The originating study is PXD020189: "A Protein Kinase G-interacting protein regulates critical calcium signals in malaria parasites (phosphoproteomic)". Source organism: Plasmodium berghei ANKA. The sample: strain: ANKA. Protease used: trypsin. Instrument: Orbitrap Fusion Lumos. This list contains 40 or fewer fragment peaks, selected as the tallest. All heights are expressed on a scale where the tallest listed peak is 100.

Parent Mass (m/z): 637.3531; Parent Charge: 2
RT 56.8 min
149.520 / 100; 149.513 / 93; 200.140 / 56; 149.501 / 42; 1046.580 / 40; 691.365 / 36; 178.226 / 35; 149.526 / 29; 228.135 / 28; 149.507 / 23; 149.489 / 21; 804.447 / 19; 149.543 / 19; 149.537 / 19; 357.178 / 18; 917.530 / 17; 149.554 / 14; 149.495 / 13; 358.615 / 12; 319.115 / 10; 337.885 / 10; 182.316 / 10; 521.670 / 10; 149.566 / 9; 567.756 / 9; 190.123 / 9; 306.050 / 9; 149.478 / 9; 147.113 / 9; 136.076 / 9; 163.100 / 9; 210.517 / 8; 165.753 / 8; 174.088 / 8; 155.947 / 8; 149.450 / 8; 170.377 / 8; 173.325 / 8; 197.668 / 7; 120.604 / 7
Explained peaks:
| m/z | ion |
|---|---|
| 147.113 | y1 +K |
| 691.365 | y6 |
| 804.447 | y7 +L |
| 917.530 | y8 +L |
| 1046.580 | y9 +E |
| 228.135 | b2 +NI |
| 357.178 | b3 +E |
| 200.140 | a2 |
Proposed peptides: {"NIELLSNETLK": 0.99}
Mods: none
Error: -0.7 ppm
Backbone bonds with an ion: 5 of 10
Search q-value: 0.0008
Species: Plasmodium berghei
Residues whose order the peaks leave open: N1-I2, S6-L10